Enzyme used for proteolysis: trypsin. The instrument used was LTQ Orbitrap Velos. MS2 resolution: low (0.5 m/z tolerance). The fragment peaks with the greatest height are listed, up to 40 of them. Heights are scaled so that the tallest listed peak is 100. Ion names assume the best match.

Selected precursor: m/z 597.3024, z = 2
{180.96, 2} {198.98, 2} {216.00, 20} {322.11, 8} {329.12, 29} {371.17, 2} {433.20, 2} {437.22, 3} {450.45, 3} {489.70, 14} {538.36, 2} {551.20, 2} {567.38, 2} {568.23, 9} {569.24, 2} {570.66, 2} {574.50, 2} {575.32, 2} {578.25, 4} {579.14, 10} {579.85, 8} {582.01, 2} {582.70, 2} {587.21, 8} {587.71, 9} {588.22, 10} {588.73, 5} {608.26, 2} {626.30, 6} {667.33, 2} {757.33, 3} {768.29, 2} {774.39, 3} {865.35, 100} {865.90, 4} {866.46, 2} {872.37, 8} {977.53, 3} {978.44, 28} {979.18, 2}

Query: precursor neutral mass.
1192.590 Da, found by subtracting 1.00728 from the m/z and multiplying the difference by 2.

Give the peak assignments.
y7: 865.35
b3: 329.12
y8: 978.44
b2: 216.00
y8²⁺: 489.70
precursor-H2O²⁺: 588.22
y4: 568.23
y2: 322.11
b8: 872.37
b6: 626.30
y3: 437.22
b7: 757.33
y4 isotope: 569.24
y7²⁺: 433.20
b6-H2O: 608.26
b2-NH3: 198.98
y4-NH3: 551.20

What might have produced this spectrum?
SQLPTVMDFR
Reliability: firm, 99%

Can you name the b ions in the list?
b2, b3, b6, b7 and b8.